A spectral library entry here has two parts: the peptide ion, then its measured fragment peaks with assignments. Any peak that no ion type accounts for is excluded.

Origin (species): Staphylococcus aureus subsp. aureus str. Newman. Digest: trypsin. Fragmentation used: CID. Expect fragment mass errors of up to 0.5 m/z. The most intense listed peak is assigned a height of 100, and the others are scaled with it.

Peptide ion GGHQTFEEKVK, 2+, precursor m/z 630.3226
228.21 4 y2-H2O
234.10 14 b3-H2O
252.11 8 b3
374.26 4 y3
380.12 13 b4
481.18 11 b5
503.36 12 y4
557.39 36 b10²⁺
564.30 23 y9-H2O²⁺
573.47 100 y9²⁺
610.43 8 b6-H2O
621.52 85 p-H2O²⁺
739.43 4 b7-H2O
757.37 17 b7
779.51 23 y6
780.48 5 y6 iso1
862.54 6 y7-H2O
880.51 52 y7
881.59 17 y7 iso1
886.35 18 b8
990.62 4 y8-H2O
991.51 11 y8-NH3
992.55 4 y8-NH3 iso1
997.49 5 b9-NH3
1008.50 22 y8
1009.58 14 y8 iso1
1014.57 6 b9
1113.69 13 b10
1114.59 10 b10 iso1
Assignment confidence: confident, 99%

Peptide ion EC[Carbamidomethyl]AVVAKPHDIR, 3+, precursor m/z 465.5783
272.08 14 b2-H2O
288.22 79 y2
290.18 7 b2
319.24 11 y5²⁺
343.15 52 b3-H2O
361.24 4 b3
369.35 14 y10³⁺
383.17 16 y6²⁺
403.17 3 y3
418.90 100 y7²⁺
442.17 51 b4-H2O
459.60 31 p-H2O³⁺
468.47 58 y8²⁺
517.83 48 y9²⁺
553.53 81 y10²⁺
637.39 38 y5
638.45 10 y5 iso1
Assignment confidence: confident, 99%

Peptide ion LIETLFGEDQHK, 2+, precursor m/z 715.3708
439.29 14 b4-H2O
457.29 12 b4
527.31 13 y4
552.45 14 b5-H2O
570.48 10 b5
602.40 26 y10²⁺
656.47 11 y5
695.37 22 y6-H2O
696.52 11 y6-H2O iso1
699.50 16 b6-H2O
706.17 96 p-H2O²⁺
860.46 100 y7
861.55 11 y7 iso1
973.54 25 y8
1000.57 10 b9-H2O
1074.58 27 y9
1203.66 24 y10
1283.78 11 b11
Assignment confidence: confident, 99%